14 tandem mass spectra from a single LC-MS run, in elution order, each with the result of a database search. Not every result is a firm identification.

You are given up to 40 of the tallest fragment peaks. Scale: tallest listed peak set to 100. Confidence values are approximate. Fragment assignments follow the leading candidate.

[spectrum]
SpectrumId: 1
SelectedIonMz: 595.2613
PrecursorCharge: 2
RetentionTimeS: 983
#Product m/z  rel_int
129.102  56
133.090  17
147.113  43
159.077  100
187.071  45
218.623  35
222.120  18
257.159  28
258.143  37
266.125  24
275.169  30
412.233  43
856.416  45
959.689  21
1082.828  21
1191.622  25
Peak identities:
y1-H2O: 129.102
y1: 147.113
a2: 159.077
b2: 187.071
y2-H2O: 257.159
y2-NH3: 258.143
int. HQ: 266.125
y2: 275.169
y3: 412.233
y7: 856.416
Top candidate: DAM[+15.9949]SDELHQK (99%)

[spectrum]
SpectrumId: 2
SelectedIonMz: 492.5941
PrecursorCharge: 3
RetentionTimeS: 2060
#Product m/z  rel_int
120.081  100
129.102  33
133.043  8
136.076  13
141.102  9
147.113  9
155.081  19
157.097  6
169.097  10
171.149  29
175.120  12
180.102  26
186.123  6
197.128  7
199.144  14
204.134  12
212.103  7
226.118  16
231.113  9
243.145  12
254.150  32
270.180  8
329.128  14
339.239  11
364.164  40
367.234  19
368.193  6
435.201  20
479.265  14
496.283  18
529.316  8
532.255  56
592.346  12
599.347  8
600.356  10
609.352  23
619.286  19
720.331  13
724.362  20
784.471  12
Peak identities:
immonium F: 120.081
y1-H2O: 129.102
immonium C(cam): 133.043
int. PA-CO: 141.102
y1: 147.113
int. PG: 155.081
int. GV: 157.097
int. PA: 169.097
y2-H2O: 186.123
y2: 204.134
int. NP: 212.103
b2-NH3: 226.118
b2: 243.145
int. PGV: 254.150
int. GVI: 270.180
int. PAC[+57.0215]: 329.128
y3: 364.164
int. PGVI: 367.234
int. NPGV: 368.193
y4: 435.201
b5-NH3: 479.265
b5: 496.283
y5: 532.255
b6-NH3: 592.346
y6: 619.286
y7: 720.331
Top candidate: KNPGVIFTSPAC[+57.0215]GK (99%)

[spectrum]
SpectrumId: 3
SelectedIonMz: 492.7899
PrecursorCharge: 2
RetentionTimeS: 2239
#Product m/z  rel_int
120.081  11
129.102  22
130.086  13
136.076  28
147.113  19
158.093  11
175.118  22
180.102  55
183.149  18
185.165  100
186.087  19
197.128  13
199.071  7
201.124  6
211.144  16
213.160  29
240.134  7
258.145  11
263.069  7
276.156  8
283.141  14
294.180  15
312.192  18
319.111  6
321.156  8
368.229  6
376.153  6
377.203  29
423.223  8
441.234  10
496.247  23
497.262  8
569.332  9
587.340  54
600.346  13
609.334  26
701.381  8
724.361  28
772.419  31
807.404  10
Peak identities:
y1-H2O: 129.102
y1-NH3: 130.086
y1: 147.113
int. AN-CO: 158.093
int. PL-CO: 183.149
a2: 185.165
int. AN: 186.087
int. PL: 211.144
b2: 213.160
y2-H2O: 258.145
y2: 276.156
int. ANP: 283.141
int. PLT-H2O: 294.180
int. PLT: 312.192
y3: 377.203
int. PLTE: 441.234
y5-H2O: 569.332
y5: 587.340
y6: 701.381
y7: 772.419
Top candidate: LVANPLTEK (99%)
Likely co-fragmented peptide: LM[+15.9949]DLGTYR (2+), giving y1 175.118, b3 376.153, y4 496.247, y5 609.334, y6 724.361

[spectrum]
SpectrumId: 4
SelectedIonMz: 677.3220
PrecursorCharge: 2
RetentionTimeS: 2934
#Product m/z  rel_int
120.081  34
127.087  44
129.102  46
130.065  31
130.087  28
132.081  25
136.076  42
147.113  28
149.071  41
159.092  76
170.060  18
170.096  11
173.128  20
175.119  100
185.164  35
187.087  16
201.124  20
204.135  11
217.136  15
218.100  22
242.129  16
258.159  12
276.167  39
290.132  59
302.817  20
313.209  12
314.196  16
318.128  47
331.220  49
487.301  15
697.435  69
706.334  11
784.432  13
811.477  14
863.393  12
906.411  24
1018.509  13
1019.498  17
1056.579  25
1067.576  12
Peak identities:
immonium Y: 136.076
immonium W: 159.092
y1: 175.119
a2: 290.132
y2-H2O: 313.209
y2-NH3: 314.196
b2: 318.128
y2: 331.220
y6-NH3: 706.334
y8-NH3: 906.411
y9-H2O: 1018.509
y9-NH3: 1019.498
Top candidate: WMIAEGYGDRR (90%)

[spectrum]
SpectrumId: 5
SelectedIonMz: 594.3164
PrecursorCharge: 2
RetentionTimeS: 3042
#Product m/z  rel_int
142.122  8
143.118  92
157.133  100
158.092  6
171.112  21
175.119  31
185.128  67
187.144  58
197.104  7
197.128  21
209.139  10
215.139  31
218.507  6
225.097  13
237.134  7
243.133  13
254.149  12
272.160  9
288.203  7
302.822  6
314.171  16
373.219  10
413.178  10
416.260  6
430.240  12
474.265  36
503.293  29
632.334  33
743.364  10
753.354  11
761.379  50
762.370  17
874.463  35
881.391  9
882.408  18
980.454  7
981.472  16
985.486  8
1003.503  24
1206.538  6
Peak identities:
a2: 157.133
y1-NH3: 158.092
y1: 175.119
b2: 185.128
int. LE-CO: 215.139
int. LE: 243.133
y2: 288.203
b3: 314.171
y3: 416.260
y4: 503.293
y5: 632.334
y6-H2O: 743.364
y6: 761.379
y7: 874.463
y8-H2O: 985.486
y8: 1003.503
Top candidate: ALEIEESQLR (99%)

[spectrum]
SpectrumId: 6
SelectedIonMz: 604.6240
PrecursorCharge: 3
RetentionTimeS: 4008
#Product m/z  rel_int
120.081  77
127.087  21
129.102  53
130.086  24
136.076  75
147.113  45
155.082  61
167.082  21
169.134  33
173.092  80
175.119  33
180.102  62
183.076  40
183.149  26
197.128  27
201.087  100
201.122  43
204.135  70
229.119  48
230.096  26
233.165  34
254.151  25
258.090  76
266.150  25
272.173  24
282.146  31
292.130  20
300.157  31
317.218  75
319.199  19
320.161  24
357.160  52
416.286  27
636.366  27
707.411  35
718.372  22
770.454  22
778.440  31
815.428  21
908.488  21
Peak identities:
y1-H2O: 129.102
y1-NH3: 130.086
y1: 147.113
y2-NH3: 201.122
y3: 319.199
y7: 718.372
y8: 815.428
Top candidate: AGVPC[+57.0215]VPGSDGPLGNDTAK (60%)
Likely co-fragmented peptide: EAVEAAGYVLGK (2+), giving b2 201.087, y2 204.135, b3 300.157, y3 317.218, y4 416.286, y7 707.411, y8 778.440

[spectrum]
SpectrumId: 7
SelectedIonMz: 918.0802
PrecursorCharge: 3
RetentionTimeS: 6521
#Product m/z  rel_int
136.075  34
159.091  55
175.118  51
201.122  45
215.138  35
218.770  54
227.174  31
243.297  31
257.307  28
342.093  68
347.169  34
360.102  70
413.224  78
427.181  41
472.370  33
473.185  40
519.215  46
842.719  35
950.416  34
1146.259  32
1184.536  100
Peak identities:
immonium W: 159.091
y1: 175.118
int. LT: 215.138
int. IL: 227.174
b3-H2O: 342.093
b3: 360.102
y3: 413.224
b4: 473.185
y10: 1184.536
Top candidate: EDDILILTADHGC[+57.0215]DPTWQGSDHTR (60%)

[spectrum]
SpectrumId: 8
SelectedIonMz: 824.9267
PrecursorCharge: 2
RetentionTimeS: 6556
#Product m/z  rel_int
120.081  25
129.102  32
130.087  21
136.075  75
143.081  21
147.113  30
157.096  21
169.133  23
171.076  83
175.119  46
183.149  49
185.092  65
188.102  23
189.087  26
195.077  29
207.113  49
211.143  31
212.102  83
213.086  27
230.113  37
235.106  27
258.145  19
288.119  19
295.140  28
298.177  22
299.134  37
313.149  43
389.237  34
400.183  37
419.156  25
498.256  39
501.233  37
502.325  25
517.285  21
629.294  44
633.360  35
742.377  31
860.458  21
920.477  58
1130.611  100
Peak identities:
y1-H2O: 129.102
y1-NH3: 130.087
y1: 147.113
b2-H2O: 171.076
b2: 189.087
y2-H2O: 258.145
int. SAE: 288.119
int. PIS: 298.177
b3-H2O: 299.134
y3: 389.237
b4-H2O: 400.183
int. SAEM: 419.156
int. PISAE: 498.256
b5-H2O: 501.233
y4: 502.325
y9(2+): 517.285
int. PISAEM: 629.294
y5: 633.360
y8: 920.477
y10: 1130.611
Top candidate: STQTTPISAEMLLEK (99%)

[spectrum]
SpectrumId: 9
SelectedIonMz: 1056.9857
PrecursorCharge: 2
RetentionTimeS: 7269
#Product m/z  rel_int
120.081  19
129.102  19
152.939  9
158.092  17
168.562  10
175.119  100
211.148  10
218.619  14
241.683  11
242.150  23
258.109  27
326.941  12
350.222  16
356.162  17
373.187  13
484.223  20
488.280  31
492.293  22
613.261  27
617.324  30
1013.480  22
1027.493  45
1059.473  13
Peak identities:
y1-NH3: 158.092
y1: 175.119
int. LQ: 242.150
int. QE: 258.109
b3: 356.162
int. MLQ: 373.187
b4: 484.223
y4: 488.280
b5: 613.261
y5: 617.324
y9: 1027.493
Top candidate: [-17.0265]-QMLQEMGREPSPEELAER (90%)

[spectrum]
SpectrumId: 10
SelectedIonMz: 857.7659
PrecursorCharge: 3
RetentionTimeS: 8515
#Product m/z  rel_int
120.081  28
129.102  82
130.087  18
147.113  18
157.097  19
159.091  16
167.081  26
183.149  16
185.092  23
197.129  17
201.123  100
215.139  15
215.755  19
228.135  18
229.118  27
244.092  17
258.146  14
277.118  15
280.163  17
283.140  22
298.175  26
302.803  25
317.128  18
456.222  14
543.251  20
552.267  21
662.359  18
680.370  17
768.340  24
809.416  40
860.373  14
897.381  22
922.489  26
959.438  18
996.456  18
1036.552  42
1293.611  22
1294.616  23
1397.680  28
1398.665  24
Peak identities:
immonium F: 120.081
y1-H2O: 129.102
y1-NH3: 130.087
y1: 147.113
b2-H2O: 197.129
b2: 215.139
y2-H2O: 258.146
int. PSL-H2O: 280.163
int. PSL: 298.175
y4: 552.267
b7-H2O: 662.359
b7: 680.370
y6: 768.340
b8: 809.416
y7: 897.381
b9: 922.489
y8: 996.456
b10: 1036.552
y11: 1293.611
y11+i: 1294.616
Top candidate: LTGAHTVELNLEPSLVESEFEEK (99%)
Likely co-fragmented peptide: DIQDSVSEDGKPLLDVWMSHGDK (3+), giving b2 229.118, y4 456.222, y5 543.251, y7 860.373, y8 959.438, y12 1397.680

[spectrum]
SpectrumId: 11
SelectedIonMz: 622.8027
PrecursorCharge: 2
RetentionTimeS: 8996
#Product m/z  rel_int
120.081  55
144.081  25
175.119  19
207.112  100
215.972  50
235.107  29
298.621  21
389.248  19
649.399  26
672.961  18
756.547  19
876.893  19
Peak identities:
immonium F: 120.081
y1: 175.119
a2: 207.112
b2: 235.107
y3: 389.248
y5: 649.399
Top candidate: SFMDDFITIR (90%)

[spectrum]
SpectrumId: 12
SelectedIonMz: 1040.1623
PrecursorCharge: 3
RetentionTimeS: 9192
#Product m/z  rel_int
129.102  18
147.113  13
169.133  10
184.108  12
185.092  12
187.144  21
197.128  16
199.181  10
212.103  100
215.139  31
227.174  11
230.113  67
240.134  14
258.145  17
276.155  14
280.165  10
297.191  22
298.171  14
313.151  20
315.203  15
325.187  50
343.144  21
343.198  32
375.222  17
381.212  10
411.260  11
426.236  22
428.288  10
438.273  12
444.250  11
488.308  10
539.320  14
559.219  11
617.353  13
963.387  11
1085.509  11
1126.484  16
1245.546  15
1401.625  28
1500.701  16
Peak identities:
y1-H2O: 129.102
y1: 147.113
int. TL-CO: 187.144
int. TL-H2O: 197.128
int. LL-CO: 199.181
b3-H2O: 212.103
int. TL: 215.139
int. LL: 227.174
b3: 230.113
y2-H2O: 258.145
y2: 276.155
int. TPN: 313.151
a4: 315.203
b4-H2O: 325.187
int. PNM: 343.144
b4: 343.198
y3: 375.222
int. LTPN: 426.236
b5-H2O: 438.273
y4: 488.308
b6-H2O: 539.320
int. PNMSE: 559.219
y5: 617.353
y9: 1085.509
y10: 1245.546
y12: 1401.625
y13: 1500.701
Top candidate: GATLLTPNMSEFEQVVGVC[+57.0215]HTDDELVEK (90%)

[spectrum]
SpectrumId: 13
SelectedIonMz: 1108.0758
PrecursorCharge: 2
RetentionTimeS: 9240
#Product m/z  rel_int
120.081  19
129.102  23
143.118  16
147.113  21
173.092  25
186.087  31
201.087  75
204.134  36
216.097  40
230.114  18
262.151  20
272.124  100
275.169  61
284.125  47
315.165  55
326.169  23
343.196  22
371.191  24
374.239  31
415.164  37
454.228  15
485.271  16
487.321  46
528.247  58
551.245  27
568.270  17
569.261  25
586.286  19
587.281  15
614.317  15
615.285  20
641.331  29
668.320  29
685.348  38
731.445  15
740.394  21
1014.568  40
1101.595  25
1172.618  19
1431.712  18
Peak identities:
y1-H2O: 129.102
y1: 147.113
a2: 173.092
b2: 201.087
y2: 204.134
int. TN: 216.097
b3: 272.124
y3: 275.169
int. PAD: 284.125
int. VTN: 315.165
a4: 343.196
b4: 371.191
y4: 374.239
int. PADM: 415.164
b5-H2O: 454.228
y5: 487.321
int. PADMI: 528.247
b6-H2O: 568.270
b6-NH3: 569.261
b6: 586.286
int. PADMIL: 641.331
b7-NH3: 668.320
b7: 685.348
y7: 731.445
y10: 1014.568
y11: 1101.595
y12: 1172.618
y14: 1431.712
Top candidate: AEAVTNVVMQASPADMILVAGK (99%)

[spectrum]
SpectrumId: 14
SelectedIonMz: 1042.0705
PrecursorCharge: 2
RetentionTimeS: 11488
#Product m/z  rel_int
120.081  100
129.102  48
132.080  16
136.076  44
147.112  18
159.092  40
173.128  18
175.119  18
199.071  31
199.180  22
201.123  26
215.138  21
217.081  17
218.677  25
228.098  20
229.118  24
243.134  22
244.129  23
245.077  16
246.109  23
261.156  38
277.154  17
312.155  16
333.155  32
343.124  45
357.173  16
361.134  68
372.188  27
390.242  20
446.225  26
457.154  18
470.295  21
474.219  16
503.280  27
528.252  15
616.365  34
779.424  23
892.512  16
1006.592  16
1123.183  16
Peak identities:
immonium F: 120.081
y1-H2O: 129.102
immonium Y: 136.076
y1: 147.112
int. LS-CO: 173.128
int. TD-H2O: 199.071
int. LS: 201.123
int. IT: 215.138
int. TD: 217.081
b3-H2O: 228.098
int. DI: 229.118
int. LE: 243.134
y2-NH3: 244.129
b3: 246.109
y2: 261.156
int. LY: 277.154
b4-H2O: 343.124
int. LEN: 357.173
b4: 361.134
y3-H2O: 372.188
a5: 446.225
b5: 474.219
y4: 503.280
y5: 616.365
y6: 779.424
y7: 892.512
Top candidate: SGTDITFLSGVILYLLENK (99%)

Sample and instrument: Species listed for the study: Candida albicans and Proteus mirabilis HI4320. Sample conditions: strain: HI4320; medium: KBM cell culture medium; treatment: none (unconditioned medium); time: 5 h. The peptides come from proteins digested with trypsin. Which instrument? Q Exactive HF.